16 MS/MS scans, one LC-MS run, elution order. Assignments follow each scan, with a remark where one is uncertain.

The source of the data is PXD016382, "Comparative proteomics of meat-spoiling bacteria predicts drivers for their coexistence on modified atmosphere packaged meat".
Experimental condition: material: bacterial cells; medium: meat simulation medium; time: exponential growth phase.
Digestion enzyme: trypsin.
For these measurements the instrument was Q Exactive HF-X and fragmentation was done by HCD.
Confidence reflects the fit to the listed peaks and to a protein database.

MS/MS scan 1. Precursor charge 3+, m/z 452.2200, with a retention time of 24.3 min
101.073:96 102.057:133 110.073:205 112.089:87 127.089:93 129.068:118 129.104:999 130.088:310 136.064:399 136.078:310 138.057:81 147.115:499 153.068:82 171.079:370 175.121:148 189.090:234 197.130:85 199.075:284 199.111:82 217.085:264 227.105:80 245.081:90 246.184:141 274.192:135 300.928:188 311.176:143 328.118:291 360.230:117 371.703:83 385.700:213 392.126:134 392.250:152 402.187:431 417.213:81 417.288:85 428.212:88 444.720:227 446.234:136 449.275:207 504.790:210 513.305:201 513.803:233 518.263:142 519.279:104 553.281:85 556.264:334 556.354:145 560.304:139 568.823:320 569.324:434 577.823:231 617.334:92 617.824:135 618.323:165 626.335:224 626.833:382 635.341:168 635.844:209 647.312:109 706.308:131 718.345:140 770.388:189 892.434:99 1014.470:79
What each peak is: 175.121: y1 +R | 274.192: y2 +V | 518.263: y4 +DE | 647.312: y5 +E | 718.345: y6 +A | 428.212: y7²⁺ +H | 553.281: y9²⁺ +HI | 102.057: Imm-E | 110.073: Imm-H | 112.089: Imm-R-NH3
Possible identities: {"M[Oxidation]THIHAEDEVR via the M+1 peak": "highly likely, 85%", "anything else": "less likely, 15%"}

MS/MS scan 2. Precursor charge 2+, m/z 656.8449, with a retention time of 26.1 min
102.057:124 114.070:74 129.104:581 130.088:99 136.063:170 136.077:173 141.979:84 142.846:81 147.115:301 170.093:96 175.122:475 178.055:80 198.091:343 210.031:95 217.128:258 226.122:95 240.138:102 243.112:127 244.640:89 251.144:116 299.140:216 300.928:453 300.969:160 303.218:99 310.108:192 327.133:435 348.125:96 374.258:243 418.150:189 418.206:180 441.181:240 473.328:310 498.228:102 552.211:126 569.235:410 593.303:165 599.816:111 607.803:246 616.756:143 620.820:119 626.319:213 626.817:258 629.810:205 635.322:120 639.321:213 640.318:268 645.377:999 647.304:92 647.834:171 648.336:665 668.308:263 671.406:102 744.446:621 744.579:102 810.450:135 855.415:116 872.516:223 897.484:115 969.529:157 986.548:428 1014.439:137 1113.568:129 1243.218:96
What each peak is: 175.122: y1 +R | 303.218: y2 +K | 374.258: y3 +A | 473.328: y4 +V | 645.377: y6 +GD | 744.446: y7 +V | 872.516: y8 +Q | 986.548: y9 +N | 198.091: b2 +[Delta:H(2)C(2)]-NG | 327.133: b3 +E | 441.181: b4 +N | 569.235: b5 +Q | 668.308: b6 +V | 969.529: y9-NH3 | 310.108: b3-NH3 | 552.211: b5-NH3 | 170.093: a2 | 299.140: a3 | 640.318: a6 | 647.834: precursor-H2O²⁺ | 648.336: precursor-NH3²⁺ | 243.112: int NQ | 102.057: Imm-E
Possible identities: {"[Delta:H(2)C(2)]-NGENQVGDVAKR": "more likely than not, 75%", "anything else": "less likely, 25%"}

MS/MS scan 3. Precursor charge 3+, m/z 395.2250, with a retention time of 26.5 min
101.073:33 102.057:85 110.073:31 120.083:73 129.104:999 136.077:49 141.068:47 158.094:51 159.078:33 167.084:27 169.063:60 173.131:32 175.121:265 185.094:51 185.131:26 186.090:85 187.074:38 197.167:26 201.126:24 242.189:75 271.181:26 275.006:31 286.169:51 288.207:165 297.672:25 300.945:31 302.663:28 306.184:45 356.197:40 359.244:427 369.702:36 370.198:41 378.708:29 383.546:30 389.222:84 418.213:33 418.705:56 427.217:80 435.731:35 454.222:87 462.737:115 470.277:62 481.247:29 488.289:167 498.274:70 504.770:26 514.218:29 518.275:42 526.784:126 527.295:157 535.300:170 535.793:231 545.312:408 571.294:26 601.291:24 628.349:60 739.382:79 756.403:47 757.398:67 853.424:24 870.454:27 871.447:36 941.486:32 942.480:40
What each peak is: 175.121: y1 +R | 288.207: y2 +L | 359.244: y3 +A | 488.289: y4 +E | 545.312: y5 +G | 757.398: y7 +Q[Ammonia-loss]T | 942.480: y9 +AN | 535.793: y10²⁺ +K | 242.189: b2 +LK | 158.094: y1-NH3 | 271.181: y2-NH3 | 470.277: y4-H2O | 527.295: y5-H2O | 628.349: y6-H2O | 739.382: y7-H2O | 370.198: y7-H2O²⁺ | 853.424: y8-H2O | 427.217: y8-H2O²⁺ | 462.737: y9-H2O²⁺ | 526.784: y10-H2O²⁺ | 389.222: precursor-H2O³⁺ | 141.068: int TG-H2O | 159.078: int TG | 169.063: int GE-H2O | 185.131: int AL | 186.090: int AN | 187.074: int GE | 102.057: Imm-E
Possible identities: {"LKANQ[Ammonia-loss]TGEALR": "about even, 50%", "LKAN[Ammonia-loss]QTGEALR": "less likely, 25%", "anything else": "less likely, 25%"}

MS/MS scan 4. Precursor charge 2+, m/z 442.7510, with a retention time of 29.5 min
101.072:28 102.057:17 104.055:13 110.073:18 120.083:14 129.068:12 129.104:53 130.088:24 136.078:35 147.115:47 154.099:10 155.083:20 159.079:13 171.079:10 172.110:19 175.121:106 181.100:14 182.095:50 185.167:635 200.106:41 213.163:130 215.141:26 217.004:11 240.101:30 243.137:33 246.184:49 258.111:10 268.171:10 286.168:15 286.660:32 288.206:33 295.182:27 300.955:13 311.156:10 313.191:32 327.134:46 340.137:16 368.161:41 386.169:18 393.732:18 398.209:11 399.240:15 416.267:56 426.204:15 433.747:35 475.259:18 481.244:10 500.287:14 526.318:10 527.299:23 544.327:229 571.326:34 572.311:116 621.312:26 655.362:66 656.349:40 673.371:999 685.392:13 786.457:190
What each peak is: 147.115: y1 +K | 246.184: y2 +V | 475.259: y5 +GGN[Deamidated] | 572.311: y6 +P | 286.660: y6²⁺ | 685.392: y7 +I | 200.106: b2 +QA | 313.191: b3 +I | 129.104: y1-H2O | 130.088: y1-NH3 | 182.095: b2-H2O | 295.182: b3-H2O | 621.312: b7-H2O | 101.072: a1 | 172.110: a2 | 433.747: precursor-H2O²⁺
Possible identities: {"QAIPGGN[Deamidated]VK": "more likely than not, 75%", "anything else": "less likely, 25%"}

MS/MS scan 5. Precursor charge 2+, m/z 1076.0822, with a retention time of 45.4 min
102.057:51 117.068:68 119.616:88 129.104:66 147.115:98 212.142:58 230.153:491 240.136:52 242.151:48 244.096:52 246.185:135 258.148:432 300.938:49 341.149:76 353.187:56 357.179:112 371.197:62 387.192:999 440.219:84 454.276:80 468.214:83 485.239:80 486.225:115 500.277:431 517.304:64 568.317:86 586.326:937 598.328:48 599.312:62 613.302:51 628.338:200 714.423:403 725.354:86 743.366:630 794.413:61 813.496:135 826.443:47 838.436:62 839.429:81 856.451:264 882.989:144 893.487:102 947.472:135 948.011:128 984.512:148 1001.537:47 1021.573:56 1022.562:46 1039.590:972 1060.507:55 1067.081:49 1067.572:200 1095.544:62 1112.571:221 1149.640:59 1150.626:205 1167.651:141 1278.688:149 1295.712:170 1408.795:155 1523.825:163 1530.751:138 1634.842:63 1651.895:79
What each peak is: 147.115: y1 +K | 246.185: y2 +V | 586.326: y5 +PNE | 714.423: y6 +K | 813.496: y7 +V | 1039.590: y9 +PE | 1167.651: y10 +Q | 1295.712: y11 +Q | 1408.795: y12 +L | 1523.825: y13 +D | 1651.895: y14 +Q | 826.443: y14²⁺ | 882.989: y15²⁺ +L | 258.148: b2 +[Carbamidomethyl]-SL | 387.192: b3 +E | 500.277: b4 +L | 628.338: b5 +Q | 743.366: b6 +D | 856.451: b7 +L | 984.512: b8 +Q | 1112.571: b9 +Q | 129.104: y1-H2O | 568.317: y5-H2O | 1021.573: y9-H2O | 1022.562: y9-NH3 | 1149.640: y10-H2O | 1150.626: y10-NH3 | 1278.688: y11-NH3 | 240.136: b2-H2O | 725.354: b6-H2O | 838.436: b7-H2O | 839.429: b7-NH3 | 1095.544: b9-NH3 | 117.068: a1 | 230.153: a2 | 1067.081: precursor-H2O²⁺ | 1067.572: precursor-NH3²⁺ | 242.151: int LQ | 244.096: int QD | 341.149: int PNE | 353.187: int ELQ-H2O | 357.179: int LQD | 371.197: int ELQ | 440.219: int PNEV | 485.239: int QDLQ | 486.225: int ELQD | 102.057: Imm-E
Possible identities: {"[Carbamidomethyl]-SLELQDLQQPEVKPNEVK": "more likely than not, 75%", "anything else": "less likely, 25%"}

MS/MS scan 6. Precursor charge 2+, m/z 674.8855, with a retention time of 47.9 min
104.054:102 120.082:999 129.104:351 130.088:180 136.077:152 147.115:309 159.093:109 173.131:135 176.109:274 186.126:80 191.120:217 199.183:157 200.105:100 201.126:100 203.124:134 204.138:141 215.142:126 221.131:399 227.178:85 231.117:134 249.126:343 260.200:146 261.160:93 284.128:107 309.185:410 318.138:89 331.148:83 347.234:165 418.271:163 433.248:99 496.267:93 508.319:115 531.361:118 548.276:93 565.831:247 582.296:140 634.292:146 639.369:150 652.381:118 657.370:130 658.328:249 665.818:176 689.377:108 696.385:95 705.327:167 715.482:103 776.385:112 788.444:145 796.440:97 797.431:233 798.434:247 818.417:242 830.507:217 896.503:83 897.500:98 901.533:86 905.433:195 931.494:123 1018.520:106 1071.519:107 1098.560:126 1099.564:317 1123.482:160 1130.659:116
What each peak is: 147.115: y1 +K | 260.200: y2 +L | 347.234: y3 +S | 418.271: y4 +A | 531.361: y5 +I | 715.482: y7 +AI | 830.507: y8 +D | 508.319: y9²⁺ +K[Carbamidomethyl] | 1130.659: y10 +D | 565.831: y10²⁺ | 639.369: y11²⁺ +F | 634.292: b5 | 705.327: b6 +A | 818.417: b7 +I | 931.494: b8 +I | 129.104: y1-H2O | 130.088: y1-NH3 | 191.120: a2 | 120.082: Imm-F
Possible identities: {"AFDK[Carbamidomethyl]DAIIASLK": "more likely than not, 70%", "anything else": "less likely, 30%"}

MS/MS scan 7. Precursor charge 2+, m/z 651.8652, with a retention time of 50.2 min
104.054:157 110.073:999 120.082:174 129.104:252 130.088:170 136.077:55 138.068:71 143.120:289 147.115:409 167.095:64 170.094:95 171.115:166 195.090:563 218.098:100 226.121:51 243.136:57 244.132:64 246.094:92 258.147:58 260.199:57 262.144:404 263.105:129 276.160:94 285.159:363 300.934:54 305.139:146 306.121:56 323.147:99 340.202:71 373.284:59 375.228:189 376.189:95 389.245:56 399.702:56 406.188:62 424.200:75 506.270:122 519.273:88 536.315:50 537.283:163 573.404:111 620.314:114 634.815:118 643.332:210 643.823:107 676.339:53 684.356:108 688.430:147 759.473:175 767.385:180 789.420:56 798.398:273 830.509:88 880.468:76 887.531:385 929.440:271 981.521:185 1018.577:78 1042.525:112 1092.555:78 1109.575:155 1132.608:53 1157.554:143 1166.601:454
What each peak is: 147.115: y1 +K | 260.199: y2 +I | 373.284: y3 +L | 573.404: y5 +SI | 688.430: y6 +N[Deamidated] | 759.473: y7 +A | 830.509: y8 +A | 887.531: y9 +G | 1018.577: y10 +M | 1132.608: y11 +N | 171.115: b2 +GI | 285.159: b3 +N | 129.104: y1-H2O | 130.088: y1-NH3 | 143.120: a2 | 104.054: Imm-M
Possible identities: {"GINMGAAN[Deamidated]SILIK": "almost certain, 99%"}

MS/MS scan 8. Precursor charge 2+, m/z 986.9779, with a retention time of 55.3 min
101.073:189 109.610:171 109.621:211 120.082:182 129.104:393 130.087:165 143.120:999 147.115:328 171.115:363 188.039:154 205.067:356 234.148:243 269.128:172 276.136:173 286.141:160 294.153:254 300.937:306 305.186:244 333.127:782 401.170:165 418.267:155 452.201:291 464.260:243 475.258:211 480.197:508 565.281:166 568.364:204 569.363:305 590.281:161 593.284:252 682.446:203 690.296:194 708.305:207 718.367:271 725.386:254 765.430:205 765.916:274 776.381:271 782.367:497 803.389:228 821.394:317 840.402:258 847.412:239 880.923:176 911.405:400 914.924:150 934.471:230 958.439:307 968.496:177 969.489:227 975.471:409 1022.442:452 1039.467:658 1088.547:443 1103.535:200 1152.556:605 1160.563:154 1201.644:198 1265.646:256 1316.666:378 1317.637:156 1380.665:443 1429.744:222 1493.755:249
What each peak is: 147.115: y1 +K | 782.367: y7 | 911.405: y8 +E | 1039.467: y9 +Q | 1152.556: y10 +I | 1265.646: y11 +L | 1380.665: y12 +D | 1493.755: y13 +L | 205.067: b2 +GM[Oxidation] | 333.127: b3 +Q | 480.197: b4 +F | 593.284: b5 +L | 708.305: b6 +D | 821.394: b7 +L | 934.471: b8 +I | 129.104: y1-H2O | 130.087: y1-NH3 | 1022.442: y9-NH3 | 269.128: b3-CH4SO | 690.296: b6-H2O | 803.389: b7-H2O | 452.201: a4 | 143.120: int GL-CO | 171.115: int GL | 276.136: int QF | 101.073: Imm-Q | 120.082: Imm-F
Possible identities: {"GM[Oxidation]QFLDLIQEGNM[Dioxidation]GLMK": "about even, 55%", "GM[Oxidation]QFLDLIQEGNMGLM[Dioxidation]K": "less likely, 35%"}

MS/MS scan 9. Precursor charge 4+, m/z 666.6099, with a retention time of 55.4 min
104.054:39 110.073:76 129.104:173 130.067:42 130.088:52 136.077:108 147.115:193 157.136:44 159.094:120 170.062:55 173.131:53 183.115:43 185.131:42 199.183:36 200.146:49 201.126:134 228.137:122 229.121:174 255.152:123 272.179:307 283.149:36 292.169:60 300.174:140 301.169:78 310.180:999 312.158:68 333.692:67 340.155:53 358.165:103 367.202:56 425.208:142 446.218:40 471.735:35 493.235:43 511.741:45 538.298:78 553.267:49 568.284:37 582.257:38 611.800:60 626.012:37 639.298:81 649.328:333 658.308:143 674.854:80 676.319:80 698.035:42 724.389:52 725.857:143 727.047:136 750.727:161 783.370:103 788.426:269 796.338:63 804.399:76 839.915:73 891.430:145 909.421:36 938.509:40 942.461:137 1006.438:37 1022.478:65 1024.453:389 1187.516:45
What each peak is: 333.692: y5²⁺ | 674.854: y11²⁺ | 724.389: y12²⁺ +V | 938.509: y16²⁺ | 626.012: y16³⁺ | 698.035: y18³⁺ +TN[Deamidated] | 727.047: y19³⁺ +S | 750.727: y20³⁺ +A | 300.174: b2 +WL | 568.284: y9-NH3²⁺ | 272.179: a2 | 340.155: int VEE-H2O | 358.165: int VEE | 159.094: Imm-W
Possible identities: {"WLLASTN[Deamidated]SNVKVPVEEIDSTFRR via the M+1 peak": "more likely than not, 75%", "WLLASTNSNVKVPVEEIDSTFRR via the M+2 peak": "less likely, 5%", "WLLASTNSN[Deamidated]VKVPVEEIDSTFRR via the M+1 peak": "less likely, 5%"}

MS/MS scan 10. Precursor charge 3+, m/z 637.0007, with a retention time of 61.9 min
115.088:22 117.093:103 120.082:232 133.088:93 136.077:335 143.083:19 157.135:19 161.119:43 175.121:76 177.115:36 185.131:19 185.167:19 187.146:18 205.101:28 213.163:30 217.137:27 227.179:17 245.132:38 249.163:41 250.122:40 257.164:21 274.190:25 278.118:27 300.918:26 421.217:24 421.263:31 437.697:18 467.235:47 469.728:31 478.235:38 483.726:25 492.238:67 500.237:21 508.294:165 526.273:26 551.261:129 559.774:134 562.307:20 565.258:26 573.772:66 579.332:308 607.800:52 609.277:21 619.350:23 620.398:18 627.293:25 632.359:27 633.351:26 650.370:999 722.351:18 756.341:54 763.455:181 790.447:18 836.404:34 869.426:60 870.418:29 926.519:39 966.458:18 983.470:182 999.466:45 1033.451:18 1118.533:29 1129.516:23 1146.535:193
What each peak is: 175.121: y1 +R | 274.190: y2 +V | 421.263: y3 +F | 508.294: y4 +S | 579.332: y5 +A | 650.370: y6 +A | 763.455: y7 +I | 926.519: y8 +Y | 205.101: b2 +FG | 627.293: b5 +LDH[Carbamidomethyl] | 756.341: b6 +E | 869.426: b7 +I | 983.470: b8 +N | 492.238: b8²⁺ | 1146.535: b9 +Y | 573.772: b9²⁺ | 257.164: y2-NH3 | 562.307: y5-NH3 | 632.359: y6-H2O | 483.726: b8-NH3²⁺ | 1129.516: b9-NH3 | 565.258: b9-NH3²⁺ | 1118.533: a9 | 115.088: int AA-CO | 143.083: int AA | 157.135: int IA-CO | 185.131: int IA | 250.122: int NY-CO | 278.118: int NY | 551.261: int H[Carbamidomethyl]EIN | 120.082: Imm-F | 136.077: Imm-Y
Possible identities: {"FGLDH[Carbamidomethyl]EINYIAASFVR": "about even, 40%", "[Carbamidomethyl]-FGLDHEINYIAASFVR": "less likely, 30%", "anything else": "less likely, 30%"}

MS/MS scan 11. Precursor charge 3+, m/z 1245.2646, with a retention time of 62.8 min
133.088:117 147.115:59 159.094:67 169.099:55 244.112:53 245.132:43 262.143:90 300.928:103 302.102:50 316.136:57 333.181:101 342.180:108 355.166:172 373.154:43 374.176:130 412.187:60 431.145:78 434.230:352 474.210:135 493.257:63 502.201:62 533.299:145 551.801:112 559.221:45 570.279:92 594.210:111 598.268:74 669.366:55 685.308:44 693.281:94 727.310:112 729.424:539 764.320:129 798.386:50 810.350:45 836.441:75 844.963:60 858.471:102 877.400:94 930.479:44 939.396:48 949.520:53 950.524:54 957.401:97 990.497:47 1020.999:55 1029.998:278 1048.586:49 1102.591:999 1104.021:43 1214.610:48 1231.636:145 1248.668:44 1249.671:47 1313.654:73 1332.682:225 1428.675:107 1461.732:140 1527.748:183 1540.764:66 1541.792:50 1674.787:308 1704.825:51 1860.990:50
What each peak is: 147.115: y1 +K | 262.143: y2 +D | 333.181: y3 +A | 434.230: y4 +T | 533.299: y5 +V | 729.424: y7 +PV | 858.471: y8 +E | 1102.591: y10 +PF | 551.801: y10²⁺ | 1231.636: y11 +E | 1332.682: y12 +T | 1461.732: y13 +E | 1704.825: y15 +GW | 1029.998: y19²⁺ | 302.102: b3 +DAD | 431.145: b4 +E | 594.210: b5 +Y | 693.281: b6 +V | 764.320: b7 +A | 877.400: b8 +I | 990.497: b9 +L | 1313.654: b12 +SHV | 1428.675: b13 +D | 1527.748: b14 +V | 1674.787: b15 +M[Oxidation] | 1214.610: y11-NH3 | 1020.999: y19-H2O²⁺ | 169.099: int PA | 244.112: int GW | 245.132: int PF | 316.136: int WE | 355.166: int PAGE | 373.154: int EGW | 374.176: int EPF | 412.187: int PAGEG | 502.201: int EGWE | 598.268: int PAGEGW | 669.366: int PFEPVV | 159.094: Imm-W
Possible identities: {"DADEYVAILSHVDVM[Oxidation]PAGEGWETEPFEPVVTADK via the M+1 peak": "almost certain, 99%"}

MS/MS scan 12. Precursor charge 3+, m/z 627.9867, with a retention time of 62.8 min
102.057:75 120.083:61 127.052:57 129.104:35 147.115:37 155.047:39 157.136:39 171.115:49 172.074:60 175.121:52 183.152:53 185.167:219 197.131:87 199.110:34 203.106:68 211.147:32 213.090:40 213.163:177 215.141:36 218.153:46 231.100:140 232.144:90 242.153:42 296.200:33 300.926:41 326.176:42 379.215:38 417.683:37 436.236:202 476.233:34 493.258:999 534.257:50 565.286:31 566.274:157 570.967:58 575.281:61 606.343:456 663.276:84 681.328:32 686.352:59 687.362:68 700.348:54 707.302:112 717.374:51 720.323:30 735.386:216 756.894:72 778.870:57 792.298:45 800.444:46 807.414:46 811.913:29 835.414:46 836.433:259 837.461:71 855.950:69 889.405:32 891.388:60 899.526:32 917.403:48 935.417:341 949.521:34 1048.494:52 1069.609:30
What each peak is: 175.121: y1 +R | 232.144: y2 +G | 379.215: y3 +F | 436.236: y4 +G | 493.258: y5 +G | 606.343: y6 +L | 735.386: y7 +E | 836.433: y8 +T | 949.521: y9 +I | 700.348: y13²⁺ | 756.894: y14²⁺ +L | 807.414: y15²⁺ +T | 855.950: y16²⁺ +P | 570.967: y16³⁺ | 172.074: b2 +GN | 476.233: y5-NH3 | 717.374: y7-H2O | 155.047: b2-NH3 | 171.115: int LG | 185.167: int VI-CO | 197.131: int TL-H2O | 199.110: int PT | 203.106: int TE-CO | 213.090: int TE-H2O | 213.163: int VI | 215.141: int TL | 231.100: int TE | 102.057: Imm-E | 120.083: Imm-F
Possible identities: {"GNPTLEAEVITELGGFGR, carrying a sodium ion in place of a proton (+21.982 Da) at an undetermined site": "highly likely, 90%"}

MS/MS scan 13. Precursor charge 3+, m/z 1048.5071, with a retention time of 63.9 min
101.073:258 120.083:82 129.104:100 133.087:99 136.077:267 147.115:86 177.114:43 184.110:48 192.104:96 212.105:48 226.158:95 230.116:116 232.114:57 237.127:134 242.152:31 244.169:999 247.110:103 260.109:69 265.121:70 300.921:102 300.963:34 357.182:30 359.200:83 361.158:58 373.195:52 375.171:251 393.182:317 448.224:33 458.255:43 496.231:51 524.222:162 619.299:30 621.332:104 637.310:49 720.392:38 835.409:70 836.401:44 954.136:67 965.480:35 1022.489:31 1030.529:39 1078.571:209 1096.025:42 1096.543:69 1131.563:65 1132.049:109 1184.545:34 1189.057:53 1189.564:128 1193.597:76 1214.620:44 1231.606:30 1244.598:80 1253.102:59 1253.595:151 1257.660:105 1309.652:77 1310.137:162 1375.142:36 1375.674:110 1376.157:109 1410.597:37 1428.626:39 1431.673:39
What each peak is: 147.115: y1 +K | 244.169: y2 +P | 359.200: y3 +D | 621.332: y5 +YV | 720.392: y6 +V | 1078.571: y9 +PNF | 1193.597: y10 +D | 1022.489: y17²⁺ | 1096.025: y18²⁺ +F | 1131.563: y19²⁺ +A | 1189.057: y20²⁺ +D | 1253.102: y21²⁺ +Q | 1309.652: y22²⁺ +I | 1375.142: y23²⁺ +M | 265.121: b2 +YT | 393.182: b3 +Q | 524.222: b4 +M | 637.310: b5 +I | 129.104: y1-H2O | 226.158: y2-H2O | 835.409: y14-H2O²⁺ | 1244.598: y21-NH3²⁺ | 247.110: b2-H2O | 375.171: b3-H2O | 619.299: b5-H2O | 237.127: a2 | 496.231: a4 | 184.110: int PN-CO | 212.105: int PN | 230.116: int TQ | 232.114: int QM-CO | 242.152: int IQ | 260.109: int QM | 357.182: int IQD | 361.158: int TQM | 373.195: int QMI | 101.073: Imm-Q | 120.083: Imm-F | 136.077: Imm-Y | 1189.564: y20²⁺+i | 1253.595: y21²⁺+i
Possible identities: {"YTQMIQDAFDQLDHEIDPNFVYVDPK via the M+2 peak": "highly likely, 95%"}

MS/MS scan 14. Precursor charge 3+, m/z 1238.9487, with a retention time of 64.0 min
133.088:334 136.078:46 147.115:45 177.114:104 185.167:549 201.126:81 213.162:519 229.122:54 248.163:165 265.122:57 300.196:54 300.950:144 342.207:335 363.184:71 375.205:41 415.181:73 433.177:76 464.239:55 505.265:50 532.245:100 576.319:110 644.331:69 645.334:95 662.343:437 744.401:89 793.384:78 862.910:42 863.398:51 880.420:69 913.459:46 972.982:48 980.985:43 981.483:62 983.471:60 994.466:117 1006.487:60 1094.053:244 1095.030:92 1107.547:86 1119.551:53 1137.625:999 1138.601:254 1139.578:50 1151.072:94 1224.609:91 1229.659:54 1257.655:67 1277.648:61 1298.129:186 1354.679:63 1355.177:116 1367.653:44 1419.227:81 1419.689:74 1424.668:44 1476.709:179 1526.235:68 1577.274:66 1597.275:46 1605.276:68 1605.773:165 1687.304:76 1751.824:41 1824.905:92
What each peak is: 147.115: y1 +K | 248.163: y2 +T | 363.184: y3 +D | 464.239: y4 +T | 662.343: y6 +PT | 793.384: y7 +M | 880.420: y8 +S | 994.466: y9 +N | 1107.547: y10 +L | 1277.648: y12 +GL | 1824.905: y16 | 981.483: y17²⁺ +H | 1094.053: y19²⁺ +PQ | 1151.072: y20²⁺ +N | 1224.609: y21²⁺ +F | 1298.129: y22²⁺ +F | 1354.679: y23²⁺ +I | 1419.227: y24²⁺ +E | 1476.709: y25²⁺ +D | 1526.235: y26²⁺ +V | 1605.276: y28²⁺ +GT | 213.162: b2 +IV | 342.207: b3 +E | 505.265: b4 +Y | 1006.487: b9 | 1119.551: b10 +I | 644.331: y6-H2O | 863.398: y8-NH3 | 972.982: y17-NH3²⁺ | 645.334: b6-H2O | 744.401: b7-H2O | 185.167: a2 | 201.126: int TV | 229.122: int VE | 265.122: int YT | 136.078: Imm-Y | 1355.177: y23²⁺+i | 1605.773: y28²⁺+i
Possible identities: {"IVEYGTVDEIFFNPQHPYTWGLLNSMPTTDTK via the M+1 peak": "almost certain, 99%"}

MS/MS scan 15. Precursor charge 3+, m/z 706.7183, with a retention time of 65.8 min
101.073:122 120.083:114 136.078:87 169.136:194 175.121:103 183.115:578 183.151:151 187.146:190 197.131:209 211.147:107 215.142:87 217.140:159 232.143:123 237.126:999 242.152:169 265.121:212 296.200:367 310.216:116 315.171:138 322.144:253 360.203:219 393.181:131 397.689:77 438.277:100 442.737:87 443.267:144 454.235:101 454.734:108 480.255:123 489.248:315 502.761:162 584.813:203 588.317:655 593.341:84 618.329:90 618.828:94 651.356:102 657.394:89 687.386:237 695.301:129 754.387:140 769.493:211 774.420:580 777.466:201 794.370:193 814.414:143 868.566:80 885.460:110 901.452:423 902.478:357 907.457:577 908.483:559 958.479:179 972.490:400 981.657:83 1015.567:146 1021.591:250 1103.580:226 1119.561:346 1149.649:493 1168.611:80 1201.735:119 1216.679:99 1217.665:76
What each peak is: 175.121: y1 +R | 232.143: y2 +G | 360.203: y3 +Q | 489.248: y4 +E | 588.317: y5 +V | 687.386: y6 +V | 774.420: y7 +S | 902.478: y8 +Q | 1015.567: y9 +L | 315.171: b3 +ISN | 695.301: b6 +IQD[Cation:Al] | 794.370: b7 +V | 907.457: b8 +L | 1103.580: b10 +PV | 885.460: y8-NH3 | 442.737: y8-H2O²⁺ | 183.115: b2-H2O | 310.216: int VLP | 438.277: int PVLQ | 101.073: Imm-Q
Possible identities: {"ISNIQDVLPVLQSVVEQGR with an aluminium ion in place of three protons (+23.958 Da); the site is not settled": "highly likely, 90%"}

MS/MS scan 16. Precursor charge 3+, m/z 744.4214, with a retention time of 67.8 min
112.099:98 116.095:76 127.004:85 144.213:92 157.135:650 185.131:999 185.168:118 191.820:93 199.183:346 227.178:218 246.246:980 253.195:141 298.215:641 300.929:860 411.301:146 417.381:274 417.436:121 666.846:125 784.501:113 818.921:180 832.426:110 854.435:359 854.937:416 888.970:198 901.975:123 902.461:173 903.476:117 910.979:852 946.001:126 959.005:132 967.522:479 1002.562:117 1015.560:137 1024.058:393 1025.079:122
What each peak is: 784.501: y7 | 818.921: y15²⁺ | 854.435: y16²⁺ +A | 910.979: y17²⁺ +I | 967.522: y18²⁺ +I | 1024.058: y19²⁺ +L | 185.131: b2 +AL | 298.215: b3 +L | 411.301: b4 +I | 901.975: y17-H2O²⁺ | 902.461: y17-NH3²⁺ | 959.005: y18-NH3²⁺ | 1015.560: y19-NH3²⁺ | 157.135: a2 | 199.183: int LL-CO | 227.178: int LL | 854.937: y16²⁺+i
Possible identities: {"ALLIIADDITGEALPTLVLNK and a calcium ion in place of two protons (+37.947 Da), position not fixed by the fragments": "about even, 40%", "anything else": "about even, 60%"}